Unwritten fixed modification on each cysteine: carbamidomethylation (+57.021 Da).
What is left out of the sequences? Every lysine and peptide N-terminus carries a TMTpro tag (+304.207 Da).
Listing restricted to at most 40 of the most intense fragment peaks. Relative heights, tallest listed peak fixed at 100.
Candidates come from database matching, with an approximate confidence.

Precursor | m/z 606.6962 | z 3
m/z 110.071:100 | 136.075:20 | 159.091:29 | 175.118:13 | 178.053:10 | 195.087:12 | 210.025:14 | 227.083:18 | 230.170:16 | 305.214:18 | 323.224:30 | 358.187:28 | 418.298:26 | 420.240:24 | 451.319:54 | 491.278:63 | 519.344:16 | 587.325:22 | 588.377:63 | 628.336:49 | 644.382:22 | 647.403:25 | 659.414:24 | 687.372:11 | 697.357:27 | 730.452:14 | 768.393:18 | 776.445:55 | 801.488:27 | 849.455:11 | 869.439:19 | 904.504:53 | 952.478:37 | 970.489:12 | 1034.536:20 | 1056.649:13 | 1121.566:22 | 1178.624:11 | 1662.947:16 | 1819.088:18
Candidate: LTQEQIAAAHK (99%)
Mass error: +0.6 ppm
Backbone bonds with an ion: 10 of 10
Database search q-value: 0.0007
Residues the ladder does not order: none
Interpreted peaks:
110.071  imm H
588.377  y2+
776.445  b4+
451.319  y1+
904.504  b5+
801.488  y5+
418.298  b1+
647.403  b3+
659.414  y3+
305.214  tag ion
519.344  b2+
730.452  y4+

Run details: Enzymatic digestion was performed using trypsin. The instrument in this experiment was Orbitrap Exploris 480. Processing: isotope clusters collapsed and converted to charge 1; other peaks left as measured.